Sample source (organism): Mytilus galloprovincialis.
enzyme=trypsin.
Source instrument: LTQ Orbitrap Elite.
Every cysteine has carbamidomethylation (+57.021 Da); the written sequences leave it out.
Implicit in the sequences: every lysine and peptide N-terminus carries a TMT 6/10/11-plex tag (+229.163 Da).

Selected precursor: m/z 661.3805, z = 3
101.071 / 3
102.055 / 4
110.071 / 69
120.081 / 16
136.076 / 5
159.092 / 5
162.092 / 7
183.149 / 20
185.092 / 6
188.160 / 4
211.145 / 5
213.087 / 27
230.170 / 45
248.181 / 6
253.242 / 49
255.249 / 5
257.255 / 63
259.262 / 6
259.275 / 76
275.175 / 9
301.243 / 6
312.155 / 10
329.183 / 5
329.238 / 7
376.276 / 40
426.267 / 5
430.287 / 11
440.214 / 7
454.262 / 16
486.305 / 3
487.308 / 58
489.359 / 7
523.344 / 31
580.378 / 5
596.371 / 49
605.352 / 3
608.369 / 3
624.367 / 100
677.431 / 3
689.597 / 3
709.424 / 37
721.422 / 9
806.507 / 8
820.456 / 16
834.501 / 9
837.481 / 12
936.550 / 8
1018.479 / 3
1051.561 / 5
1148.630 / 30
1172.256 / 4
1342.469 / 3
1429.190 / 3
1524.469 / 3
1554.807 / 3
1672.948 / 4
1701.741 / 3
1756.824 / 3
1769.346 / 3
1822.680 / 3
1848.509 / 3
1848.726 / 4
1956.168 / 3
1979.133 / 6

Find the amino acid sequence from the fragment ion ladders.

In neutral form, the 3+ precursor at m/z 661.3805 has a mass of 1981.120 Da.

From the C-terminus, the y series, with water plus one proton (19.018) as its origin:
y1 376.276: +357.258 = K(+229.16)
y2 523.344: +147.068 = F
y3 709.424: +186.080 = W
y4 837.481: +128.057 = Q
y5 936.550: +99.069 = V
y7 1148.630: +212.080 = a gap that could be D + P
End of the y ladder to MH+: 833.50 = an unresolved gap

The b ions, taken from the N-terminus, build up from a proton (1.007):
b1 329.238: +328.231 = V with the terminal +229.16
b2 430.287: +101.049 = T
b3 487.308: +57.021 = G
b4 624.367: +137.059 = H
b5 721.422: +97.055 = P
b6 834.501: +113.079 = L/I

Putting the steps together: VTGHPL[212.080 Da]VQWFK. This is not a full sequence. I and L are not distinguished.

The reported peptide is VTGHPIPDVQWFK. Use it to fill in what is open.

PD weighs 212.080, for the gap of 212.080.
Peptide mass: 1981.119 Da (calculated).

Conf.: near certain, 99%
What each peak is: 101.07 Imm-Q | 110.07 Imm-H | 120.08 Imm-F | 159.09 Imm-W | 183.15 int PI-CO | 185.09 int PD-CO | 211.15 int PI | 213.09 int PD | 230.17 intact tag | 301.24 a1 | 312.16 int PDV | 329.24 b1 | 376.28 y1 | 430.29 b2 | 440.21 int PDVQ | 487.31 b3 | 523.34 y2 | 596.37 a4 | 624.37 b4 | 709.42 y3 | 721.42 b5 | 806.51 a6 | 820.46 y4-NH3 | 834.50 b6 | 837.48 y4 | 936.55 y5 | 1148.63 y7